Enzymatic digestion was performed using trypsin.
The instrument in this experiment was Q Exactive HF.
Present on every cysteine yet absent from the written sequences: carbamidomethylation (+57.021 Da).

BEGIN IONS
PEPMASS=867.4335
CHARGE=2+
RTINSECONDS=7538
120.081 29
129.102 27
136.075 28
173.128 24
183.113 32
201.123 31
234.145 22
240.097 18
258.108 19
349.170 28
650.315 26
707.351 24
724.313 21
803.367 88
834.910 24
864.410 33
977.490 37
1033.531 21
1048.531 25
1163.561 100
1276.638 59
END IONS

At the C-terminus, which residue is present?
It is lysine (K).

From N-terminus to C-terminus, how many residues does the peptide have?
16 amino acid residues.

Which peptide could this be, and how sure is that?
VTEQIDALDVMAVDSK
Estimated confidence: confident

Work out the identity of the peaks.
1163.561 = y11, 1276.638 = y12, 977.490 = y9, 864.410 = y8, 183.113 = b2-H2O, 201.123 = b2, 349.170 = y3, 129.102 = y1-H2O, 650.315 = y6, 1048.531 = y10, 173.128 = a2, 234.145 = y2, 258.108 = internal-EQ, 240.097 = internal-EQ-H2O

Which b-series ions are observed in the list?
b2.

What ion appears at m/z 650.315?
Peak at m/z 650.315, assigned y6: the last 6 residues (MAVDSK), charge 1+.

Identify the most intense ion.
Assignment for m/z 1163.561: y11, i.e. the last 11 residues (DALDVMAVDSK), charge 1+.

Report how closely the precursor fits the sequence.
With a calculated m/z of 867.4349, the error comes to -1.7 ppm.